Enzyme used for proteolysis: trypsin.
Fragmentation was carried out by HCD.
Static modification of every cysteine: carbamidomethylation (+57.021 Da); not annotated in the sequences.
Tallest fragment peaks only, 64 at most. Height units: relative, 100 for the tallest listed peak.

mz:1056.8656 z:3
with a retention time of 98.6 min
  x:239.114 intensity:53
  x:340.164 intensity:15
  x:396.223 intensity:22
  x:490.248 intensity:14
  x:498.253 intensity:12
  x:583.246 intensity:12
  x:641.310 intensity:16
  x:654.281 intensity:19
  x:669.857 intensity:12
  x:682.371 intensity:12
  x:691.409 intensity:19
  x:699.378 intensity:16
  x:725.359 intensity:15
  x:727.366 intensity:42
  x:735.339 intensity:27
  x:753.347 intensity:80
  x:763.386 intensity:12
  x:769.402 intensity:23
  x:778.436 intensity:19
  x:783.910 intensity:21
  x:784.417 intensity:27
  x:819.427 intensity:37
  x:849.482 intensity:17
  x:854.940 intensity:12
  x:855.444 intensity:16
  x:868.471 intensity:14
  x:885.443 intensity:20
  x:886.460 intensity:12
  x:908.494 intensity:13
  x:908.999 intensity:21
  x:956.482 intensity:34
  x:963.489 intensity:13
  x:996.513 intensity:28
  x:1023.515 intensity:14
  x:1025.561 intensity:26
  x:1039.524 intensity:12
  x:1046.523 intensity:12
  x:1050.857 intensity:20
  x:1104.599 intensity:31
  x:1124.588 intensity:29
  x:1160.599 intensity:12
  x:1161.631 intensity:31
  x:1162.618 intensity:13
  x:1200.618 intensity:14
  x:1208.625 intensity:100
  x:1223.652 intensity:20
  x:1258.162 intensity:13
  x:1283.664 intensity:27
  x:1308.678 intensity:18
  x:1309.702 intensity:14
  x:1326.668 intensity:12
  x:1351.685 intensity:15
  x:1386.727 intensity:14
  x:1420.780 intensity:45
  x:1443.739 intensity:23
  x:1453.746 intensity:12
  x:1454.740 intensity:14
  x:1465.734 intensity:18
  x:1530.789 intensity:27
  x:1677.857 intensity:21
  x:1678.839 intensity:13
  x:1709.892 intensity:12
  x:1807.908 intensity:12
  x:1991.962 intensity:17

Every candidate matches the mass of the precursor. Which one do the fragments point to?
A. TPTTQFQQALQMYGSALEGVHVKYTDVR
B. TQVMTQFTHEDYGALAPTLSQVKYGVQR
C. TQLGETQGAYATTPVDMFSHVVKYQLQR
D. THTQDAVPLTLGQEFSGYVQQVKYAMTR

Answer D: THTQDAVPLTLGQEFSGYVQQVKYAMTR.

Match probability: 0.99
Ion assignments:
* 239.114 = b2
* 340.164 = b3
* 490.248 = y8-NH3²⁺
* 583.246 = b5
* 641.310 = y5
* 654.281 = b6
* 725.359 = a7
* 735.339 = b7-H2O
* 753.347 = b7
* 769.402 = y6
* 868.471 = y7
* 963.489 = b9
* 996.513 = y8
* 1046.523 = b10-H2O
* 1050.857 = precursor-H2O³⁺
* 1124.588 = y9
* 1160.599 = b11-NH3
* 1200.618 = b22²⁺
* 1208.625 = y21²⁺
* 1223.652 = y10
* 1258.162 = y22²⁺
* 1386.727 = y11
* 1443.739 = y12
* 1465.734 = y26²⁺
* 1530.789 = y13
* 1677.857 = y14
* 1991.962 = y17